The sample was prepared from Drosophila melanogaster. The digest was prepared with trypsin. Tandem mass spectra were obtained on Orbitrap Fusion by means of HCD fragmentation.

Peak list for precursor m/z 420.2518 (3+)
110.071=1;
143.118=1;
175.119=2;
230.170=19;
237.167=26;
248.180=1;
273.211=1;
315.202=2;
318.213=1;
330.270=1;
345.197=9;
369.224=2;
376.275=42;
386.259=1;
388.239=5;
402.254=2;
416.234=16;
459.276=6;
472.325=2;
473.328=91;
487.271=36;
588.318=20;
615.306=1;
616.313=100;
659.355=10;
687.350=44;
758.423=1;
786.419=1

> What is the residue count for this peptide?
Its length is 8 residues.

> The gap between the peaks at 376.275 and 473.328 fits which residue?
Observed 97.053, residue mass 97.053, matched to proline (P).

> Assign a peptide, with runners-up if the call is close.
* (+229.16)-DAAEAVPK(+229.16) | confident

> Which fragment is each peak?
tag ion = 230.170, y2(2+) = 237.167, b1 = 345.197, y1 = 376.275, a2 = 388.239, b2 = 416.234, a3 = 459.276, y2 = 473.328, b3 = 487.271, a4 = 588.318, b4 = 616.313, a5 = 659.355, b5 = 687.350, a6 = 758.423, b6 = 786.419

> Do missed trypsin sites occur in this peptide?
It has none.

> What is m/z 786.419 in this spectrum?
The peak at m/z 786.419 is b6: the first 6 residues (DAAEAV), charge 1+.

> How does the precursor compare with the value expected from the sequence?
Calculated m/z: 420.2518; error: +0.1 ppm.